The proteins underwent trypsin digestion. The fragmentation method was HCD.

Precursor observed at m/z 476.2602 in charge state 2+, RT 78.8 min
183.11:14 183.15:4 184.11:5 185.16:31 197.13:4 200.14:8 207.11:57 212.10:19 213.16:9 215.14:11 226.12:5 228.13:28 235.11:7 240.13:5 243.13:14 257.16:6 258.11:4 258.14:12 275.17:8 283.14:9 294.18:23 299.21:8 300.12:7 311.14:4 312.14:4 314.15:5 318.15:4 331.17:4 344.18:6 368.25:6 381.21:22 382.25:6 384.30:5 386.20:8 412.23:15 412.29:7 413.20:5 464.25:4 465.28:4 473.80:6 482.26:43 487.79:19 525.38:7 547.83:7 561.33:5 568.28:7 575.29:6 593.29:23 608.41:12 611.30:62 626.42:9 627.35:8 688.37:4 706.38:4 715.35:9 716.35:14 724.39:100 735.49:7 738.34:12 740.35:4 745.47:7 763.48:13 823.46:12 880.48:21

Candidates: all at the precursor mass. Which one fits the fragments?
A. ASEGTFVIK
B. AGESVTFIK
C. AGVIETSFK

The peptide is AGVIETSFK (C). b and y ions matched: 1 for A, 4 for B and 9 for C.

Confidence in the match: 99%
Peak assignments: y6 = 724.39 | y5 = 611.30 | internal SF-CO = 207.11 | y4 = 482.26 | internal VI-CO = 185.16 | b3 = 228.13 | y5-H2O = 593.29 | y2 = 294.18 | y3 = 381.21 | y8 = 880.48 | y7++ = 412.23 | internal IE = 243.13 | y7 = 823.46 | internal IE-CO = 215.14 | internal VI = 213.16 | a3 = 200.14 | internal SF = 235.11 | internal IET = 344.18 | y4-H2O = 464.25 | y6-H2O = 706.38